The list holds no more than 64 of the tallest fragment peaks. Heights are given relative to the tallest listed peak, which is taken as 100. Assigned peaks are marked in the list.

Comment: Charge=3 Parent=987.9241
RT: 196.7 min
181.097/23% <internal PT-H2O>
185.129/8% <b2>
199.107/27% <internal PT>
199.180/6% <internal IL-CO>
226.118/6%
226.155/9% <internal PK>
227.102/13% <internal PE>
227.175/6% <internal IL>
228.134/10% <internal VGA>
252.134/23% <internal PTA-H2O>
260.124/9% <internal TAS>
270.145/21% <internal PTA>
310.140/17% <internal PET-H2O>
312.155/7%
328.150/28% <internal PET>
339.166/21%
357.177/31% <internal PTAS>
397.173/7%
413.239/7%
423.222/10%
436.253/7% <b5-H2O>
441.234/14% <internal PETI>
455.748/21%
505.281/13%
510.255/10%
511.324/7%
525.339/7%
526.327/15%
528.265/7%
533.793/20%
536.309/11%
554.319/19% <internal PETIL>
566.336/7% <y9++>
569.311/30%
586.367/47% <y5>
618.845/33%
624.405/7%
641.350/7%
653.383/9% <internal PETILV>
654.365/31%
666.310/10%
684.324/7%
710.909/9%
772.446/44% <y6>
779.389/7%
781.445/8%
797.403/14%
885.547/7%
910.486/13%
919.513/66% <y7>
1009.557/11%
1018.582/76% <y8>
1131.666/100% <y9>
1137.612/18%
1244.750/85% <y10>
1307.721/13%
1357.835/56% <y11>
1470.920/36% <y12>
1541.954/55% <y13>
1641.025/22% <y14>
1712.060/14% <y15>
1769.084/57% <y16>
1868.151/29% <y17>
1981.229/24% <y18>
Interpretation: ALPTASPETILVGAVALLIIVFWPKVSR
Certainty: 99%
PTMs: none
Theoretical neutral mass: 2960.7467 Da
Error: +1.3 ppm
Explained intensity: 72%
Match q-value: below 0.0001
From protein: Sulfate transporter family protein (CT0714, Q8KEH5)
Position in protein: 204-231
Organism: Chlorobaculum tepidum
Observed mass: 2960.750 Da

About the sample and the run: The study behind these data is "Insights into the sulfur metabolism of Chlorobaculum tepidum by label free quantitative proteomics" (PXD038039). Sample source (organism): Chlorobaculum tepidum TLS. The sample: material: whole cell lysate; time: 20 hours post incubation. The proteins had been digested by trypsin. MS2 fragmentation method: HCD.